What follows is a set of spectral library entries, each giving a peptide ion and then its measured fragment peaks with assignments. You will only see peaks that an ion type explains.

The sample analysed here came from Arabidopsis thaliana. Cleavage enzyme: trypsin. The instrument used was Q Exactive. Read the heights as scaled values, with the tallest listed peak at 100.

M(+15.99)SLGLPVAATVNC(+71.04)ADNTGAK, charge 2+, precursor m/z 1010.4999
405.180|7 b4
490.271|8 y5
500.256|2 b5-18
518.272|3 b5
605.294|1 y6
676.325|2 y7
751.871|3 y15^2+
850.378|3 y8
964.421|7 y9
1063.480|3 y10
1164.539|8 y11
1235.574|11 y12
1306.612|18 y13
1485.716|8 y15-17
1502.734|100 y15
1672.848|8 y17
Estimated probability: 0.90